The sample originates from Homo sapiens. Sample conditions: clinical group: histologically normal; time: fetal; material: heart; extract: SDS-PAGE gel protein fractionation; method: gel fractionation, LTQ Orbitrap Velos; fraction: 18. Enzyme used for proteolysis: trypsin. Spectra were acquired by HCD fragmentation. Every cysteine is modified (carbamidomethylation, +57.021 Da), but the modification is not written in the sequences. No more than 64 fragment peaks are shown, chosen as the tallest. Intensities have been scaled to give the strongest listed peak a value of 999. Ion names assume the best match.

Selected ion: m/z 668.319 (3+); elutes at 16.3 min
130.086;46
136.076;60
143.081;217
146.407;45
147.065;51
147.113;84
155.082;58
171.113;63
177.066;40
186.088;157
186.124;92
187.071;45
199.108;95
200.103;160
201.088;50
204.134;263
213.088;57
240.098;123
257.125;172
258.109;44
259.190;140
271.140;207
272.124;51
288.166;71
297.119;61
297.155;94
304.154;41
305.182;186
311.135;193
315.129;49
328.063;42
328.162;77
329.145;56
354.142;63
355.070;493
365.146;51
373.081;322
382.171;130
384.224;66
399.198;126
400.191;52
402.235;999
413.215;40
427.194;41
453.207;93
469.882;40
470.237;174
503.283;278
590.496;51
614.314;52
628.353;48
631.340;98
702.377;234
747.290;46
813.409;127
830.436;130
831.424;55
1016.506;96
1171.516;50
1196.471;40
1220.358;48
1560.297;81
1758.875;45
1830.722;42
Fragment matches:
y1: 147.113
y2: 204.134
y3: 305.182
y4: 402.235
y5: 503.283
y6: 631.340
y7: 702.377
y8: 830.436
y10: 1016.506
b2: 143.081
b3: 271.140
b4: 399.198
b5: 470.237
y1-NH3: 130.086
y2-H2O: 186.124
y4-H2O: 384.224
y6-NH3: 614.314
y8-NH3: 813.409
b4-NH3: 382.171
b5-NH3: 453.207
TP-CO internal: 171.113
GQ internal: 186.088
GQ[Deamidated] internal: 187.071
TP internal: 199.108
AQ internal: 200.103
QQ internal: 257.125
Q[Deamidated]Q internal: 258.109
QGQ[Deamidated] internal: 315.129
AQQ internal: 328.162
Q[Deamidated]QA internal: 329.145
Assignment: AAQQAASSSGQGQ[Deamidated]QAQTPTGK
Estimated confidence: 65%
Other contenders: AAQQAASSSGQGQQ[Deamidated]AQTPTGK, 20%; AAQQAASSSGQ[Deamidated]GQQAQTPTGK, 10%
Taxon: Homo sapiens
Precursor neutral mass: 2001.935 Da